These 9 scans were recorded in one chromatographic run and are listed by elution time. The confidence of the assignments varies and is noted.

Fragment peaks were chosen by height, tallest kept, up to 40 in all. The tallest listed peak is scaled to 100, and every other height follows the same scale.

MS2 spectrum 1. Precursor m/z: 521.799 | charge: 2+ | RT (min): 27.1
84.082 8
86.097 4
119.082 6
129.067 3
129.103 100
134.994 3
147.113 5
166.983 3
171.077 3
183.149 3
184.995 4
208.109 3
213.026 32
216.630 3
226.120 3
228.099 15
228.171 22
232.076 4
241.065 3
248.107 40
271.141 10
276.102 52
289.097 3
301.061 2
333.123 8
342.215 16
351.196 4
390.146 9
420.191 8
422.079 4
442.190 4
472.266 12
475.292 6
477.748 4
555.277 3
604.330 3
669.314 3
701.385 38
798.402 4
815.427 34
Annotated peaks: 147.113 = y1 | 475.292 = y4 | 604.330 = y5 | 701.385 = y6 | 351.196 = y6(2+) | 815.427 = y7 | 472.266 = y8(2+) | 228.171 = b2 | 342.215 = b3 | 129.103 = y1-H2O | 798.402 = y7-NH3 | 555.277 = internal-PETNL | 84.082 = imm. K-NH3 | 86.097 = imm. L/I
Shortlist:
1. VKNPETNLK [99%]
Formula: C45H79N13O15
Monoisotopic mass: 1041.5819 Da
Bond coverage: 6 of 8
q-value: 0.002
Observed mass: 1041.583 Da
Specificity: one end was not made by the enzyme

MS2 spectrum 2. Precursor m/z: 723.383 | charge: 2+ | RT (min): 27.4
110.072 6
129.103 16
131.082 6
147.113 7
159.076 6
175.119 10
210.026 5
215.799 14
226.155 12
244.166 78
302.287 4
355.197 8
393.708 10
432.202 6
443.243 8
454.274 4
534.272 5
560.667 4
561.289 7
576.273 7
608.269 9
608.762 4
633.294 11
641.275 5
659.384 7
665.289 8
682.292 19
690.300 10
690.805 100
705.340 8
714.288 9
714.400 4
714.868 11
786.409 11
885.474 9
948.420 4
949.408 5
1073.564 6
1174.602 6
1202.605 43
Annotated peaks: 147.113 = y1 | 244.166 = y2 | 561.289 = y5 | 786.409 = b8 | 393.708 = b8(2+) | 885.474 = b9 | 443.243 = b9(2+) | 1073.564 = b11 | 1202.605 = b12 | 129.103 = y1-H2O | 226.155 = y2-H2O | 355.197 = y3-H2O | 1174.602 = a12 | 714.868 = precursor-NH3(2+)
Shortlist:
1. RESGSVVAVSTEPK [85%]
2. something unlisted [15%]
Formula: C60H104N18O23
Monoisotopic mass: 1444.7522 Da
Bond coverage: 5 of 13
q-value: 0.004
Observed mass: 1444.751 Da
Specificity: one end was not made by the enzyme

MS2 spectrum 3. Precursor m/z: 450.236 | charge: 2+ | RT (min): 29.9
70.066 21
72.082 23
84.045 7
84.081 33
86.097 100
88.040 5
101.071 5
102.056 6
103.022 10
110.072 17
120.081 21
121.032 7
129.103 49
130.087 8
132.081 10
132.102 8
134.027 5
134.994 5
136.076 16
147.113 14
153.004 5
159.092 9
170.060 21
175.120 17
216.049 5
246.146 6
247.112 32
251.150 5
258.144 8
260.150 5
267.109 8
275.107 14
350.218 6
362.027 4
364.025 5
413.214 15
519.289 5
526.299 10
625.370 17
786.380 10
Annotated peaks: 147.113 = y1 | 526.299 = y4 | 786.380 = y6 | 129.103 = y1-H2O | 130.087 = y1-NH3 | 84.045 = imm. E-H2O | 84.081 = imm. K-NH3 | 86.097 = imm. L/I | 102.056 = imm. E | 110.072 = imm. H
Shortlist:
1. IMEEHLK [40%]
2. IMEHIEK [20%]
3. something unlisted [40%]
The evidence is split between these peptides.
Observed mass: 898.457 Da

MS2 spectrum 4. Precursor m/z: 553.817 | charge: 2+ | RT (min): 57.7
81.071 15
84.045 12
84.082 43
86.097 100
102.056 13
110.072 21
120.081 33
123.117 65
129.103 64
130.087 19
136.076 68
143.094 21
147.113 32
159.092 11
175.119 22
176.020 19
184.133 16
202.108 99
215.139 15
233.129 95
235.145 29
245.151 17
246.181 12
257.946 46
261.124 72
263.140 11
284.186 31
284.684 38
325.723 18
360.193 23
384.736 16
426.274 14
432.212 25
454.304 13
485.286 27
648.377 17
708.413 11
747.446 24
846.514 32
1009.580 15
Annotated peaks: 147.113 = y1 | 246.181 = y2 | 648.377 = y6 | 747.446 = y7 | 846.514 = y8 | 1009.580 = y9 | 261.124 = b2 | 360.193 = b3 | 129.103 = y1-H2O | 130.087 = y1-NH3 | 233.129 = a2 | 84.082 = imm. K-NH3 | 86.097 = imm. L/I | 136.076 = imm. Y
Shortlist:
1. PYVVTGMIVK [99%]
Formula: C52H87N11O13S
Monoisotopic mass: 1105.6206 Da
Bond coverage: 6 of 9
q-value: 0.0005
Observed mass: 1105.619 Da
Specificity: one end was not made by the enzyme

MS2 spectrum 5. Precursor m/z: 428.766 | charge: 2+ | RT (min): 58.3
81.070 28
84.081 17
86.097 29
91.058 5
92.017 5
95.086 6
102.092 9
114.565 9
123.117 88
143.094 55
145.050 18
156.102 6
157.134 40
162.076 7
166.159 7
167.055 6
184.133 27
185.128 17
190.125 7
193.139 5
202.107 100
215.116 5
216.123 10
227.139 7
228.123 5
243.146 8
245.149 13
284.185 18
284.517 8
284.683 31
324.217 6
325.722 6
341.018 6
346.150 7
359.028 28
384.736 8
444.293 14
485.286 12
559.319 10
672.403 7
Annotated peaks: 444.293 = y4 | 559.319 = y5 | 672.403 = y6 | 185.128 = b2 | 384.736 = y7-NH3(2+) | 157.134 = a2 | 86.097 = imm. L/I
Shortlist:
1. ALLDVGIR [55%]
2. AILDVVAR [10%]
3. something unlisted [35%]
The evidence is split between these peptides.
Observed mass: 855.517 Da

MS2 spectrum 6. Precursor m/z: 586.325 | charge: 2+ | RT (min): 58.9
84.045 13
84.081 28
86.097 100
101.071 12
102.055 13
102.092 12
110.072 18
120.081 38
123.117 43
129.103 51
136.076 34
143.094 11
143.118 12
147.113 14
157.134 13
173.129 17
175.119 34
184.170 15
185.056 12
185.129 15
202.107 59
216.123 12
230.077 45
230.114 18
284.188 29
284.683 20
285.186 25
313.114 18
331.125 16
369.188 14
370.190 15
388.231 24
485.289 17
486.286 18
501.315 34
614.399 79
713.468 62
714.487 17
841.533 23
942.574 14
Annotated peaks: 175.119 = y1 | 388.231 = y3 | 501.315 = y4 | 614.399 = y5 | 713.468 = y6 | 841.533 = y7 | 942.574 = y8 | 230.077 = b2 | 331.125 = b3 | 313.114 = b3-H2O | 230.114 = internal-TQ | 84.045 = imm. Q-NH3 | 86.097 = imm. L/I | 101.071 = imm. Q
Shortlist:
1. NN[Deamidated]TQVLINVR [55%]
2. N[Deamidated]NTQVLINVR [40%]
The doubt is over which residue is modified.
Observed mass: 1170.635 Da

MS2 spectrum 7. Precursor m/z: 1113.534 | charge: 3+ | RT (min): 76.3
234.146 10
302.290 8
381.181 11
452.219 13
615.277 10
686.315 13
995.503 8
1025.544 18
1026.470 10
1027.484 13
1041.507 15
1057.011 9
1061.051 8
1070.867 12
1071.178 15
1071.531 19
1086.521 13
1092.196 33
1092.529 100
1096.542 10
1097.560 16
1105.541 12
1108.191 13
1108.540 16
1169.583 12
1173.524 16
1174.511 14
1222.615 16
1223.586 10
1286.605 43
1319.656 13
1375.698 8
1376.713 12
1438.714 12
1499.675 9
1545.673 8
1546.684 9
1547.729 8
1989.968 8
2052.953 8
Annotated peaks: 234.146 = y2 | 686.315 = y6 | 1041.507 = y9 | 1169.583 = y10 | 1173.524 = b10 | 1286.605 = b11 | 1319.656 = b12-CH4SO | 1092.196 = precursor-CH4SO(3+) | 1092.529 = precursor-CH4SO(3+) iso1
Shortlist:
1. M[Oxidation]RVTQGCFSFLPDLSDDQIKQQVSYAMSK [60%]
2. something unlisted [40%]
Observed mass: 3337.580 Da

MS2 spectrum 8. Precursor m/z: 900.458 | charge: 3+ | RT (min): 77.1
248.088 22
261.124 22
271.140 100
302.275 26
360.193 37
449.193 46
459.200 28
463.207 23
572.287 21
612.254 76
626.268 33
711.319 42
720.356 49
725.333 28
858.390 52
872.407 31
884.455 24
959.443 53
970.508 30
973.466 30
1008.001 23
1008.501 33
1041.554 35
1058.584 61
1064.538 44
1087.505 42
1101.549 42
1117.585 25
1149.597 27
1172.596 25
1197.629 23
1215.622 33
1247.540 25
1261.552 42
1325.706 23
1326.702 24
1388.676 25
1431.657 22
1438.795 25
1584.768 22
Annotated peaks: 248.088 = y2 | 720.356 = y6 | 1584.768 = y13 | 1008.001 = y17(2+) | 1064.538 = y18(2+) | 1149.597 = y20(2+) | 271.140 = b3 | 459.200 = b5 | 572.287 = b6 | 1172.596 = y10-NH3 | 360.193 = internal-LM[Oxidation]V | 1008.501 = y17(2+) iso1
Shortlist:
1. AAQMGILALM[Oxidation]VHEELNNKPYVIND [90%]
Formula: C118H191N31O37S2
Monoisotopic mass: 2698.3459 Da
Bond coverage: 8 of 23
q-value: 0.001
Observed mass: 2698.352 Da
Specificity: one end was not made by the enzyme

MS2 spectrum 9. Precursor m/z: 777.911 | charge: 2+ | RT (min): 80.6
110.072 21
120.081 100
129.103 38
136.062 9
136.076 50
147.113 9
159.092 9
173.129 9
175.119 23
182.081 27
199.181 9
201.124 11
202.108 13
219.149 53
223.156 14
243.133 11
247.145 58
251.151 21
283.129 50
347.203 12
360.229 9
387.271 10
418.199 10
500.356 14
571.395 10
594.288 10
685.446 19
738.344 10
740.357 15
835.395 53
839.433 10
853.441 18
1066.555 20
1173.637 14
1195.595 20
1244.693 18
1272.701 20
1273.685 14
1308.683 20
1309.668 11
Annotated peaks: 182.081 = y1 | 283.129 = y2 | 740.357 = y6 | 853.441 = y7 | 1066.555 = y9 | 1195.595 = y10 | 1308.683 = y11 | 247.145 = b2 | 360.229 = b3 | 1173.637 = b10 | 1272.701 = b11 | 219.149 = a2 | 1244.693 = a11 | 173.129 = internal-VT-CO | 201.124 = internal-VT | 243.133 = internal-LE | 120.081 = imm. F | 136.076 = imm. Y
Shortlist:
1. VFLENVIRDSVTY [99%]
Formula: C71H111N17O22
Monoisotopic mass: 1553.8090 Da
Bond coverage: 8 of 12
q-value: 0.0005
Observed mass: 1553.807 Da
Specificity: one end was not made by the enzyme

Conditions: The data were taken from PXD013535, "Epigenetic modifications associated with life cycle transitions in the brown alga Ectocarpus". Sample origin: Ectocarpus siliculosus. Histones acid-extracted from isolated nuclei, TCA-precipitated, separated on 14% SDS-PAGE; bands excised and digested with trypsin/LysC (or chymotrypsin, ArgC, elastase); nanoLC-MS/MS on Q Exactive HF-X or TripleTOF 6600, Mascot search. Sample details: strain: Ec32; material: histones from isolated nuclei; extract: acid-extracted histones, SDS-PAGE gel band, protease digest. The sample was digested using trypsin. MS instrument: Q Exactive HF-X | fragmentation: HCD.